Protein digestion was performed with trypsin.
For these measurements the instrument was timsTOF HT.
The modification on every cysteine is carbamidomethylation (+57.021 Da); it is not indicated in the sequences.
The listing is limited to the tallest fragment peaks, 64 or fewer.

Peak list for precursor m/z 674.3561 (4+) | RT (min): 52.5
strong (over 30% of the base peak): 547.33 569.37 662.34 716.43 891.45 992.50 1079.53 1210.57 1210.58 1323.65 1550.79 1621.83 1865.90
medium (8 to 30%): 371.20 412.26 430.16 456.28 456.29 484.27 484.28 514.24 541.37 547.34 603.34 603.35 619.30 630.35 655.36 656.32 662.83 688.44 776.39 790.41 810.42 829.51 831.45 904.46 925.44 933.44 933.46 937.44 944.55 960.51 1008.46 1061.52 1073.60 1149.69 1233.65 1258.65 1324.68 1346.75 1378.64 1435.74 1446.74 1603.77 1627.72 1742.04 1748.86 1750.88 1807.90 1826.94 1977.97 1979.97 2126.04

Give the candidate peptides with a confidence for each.
IKDVIFLDEANILMSTTQDGSQKK, near certain

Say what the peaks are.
{"internal-ANIL": 412.26, "internal-DEAN": 430.16, "b4+": 456.28, "a5+": 541.37, "y5+": 547.33, "b5+": 569.37, "y6+": 662.34, "a6+": 688.44, "b6+": 716.43, "y7+": 790.41, "b7+": 829.51, "y8+": 891.45, "y17++": 933.44, "b8+": 944.55, "y9+": 992.50, "y10-H2O+": 1061.52, "b9+": 1073.60, "y10+": 1079.53, "y11+": 1210.57, "b22++": 1210.58, "b11+": 1258.65, "y12+": 1323.65, "y14+": 1550.79, "y15+": 1621.83, "y16+": 1750.88, "y17+": 1865.90, "y19+": 2126.04}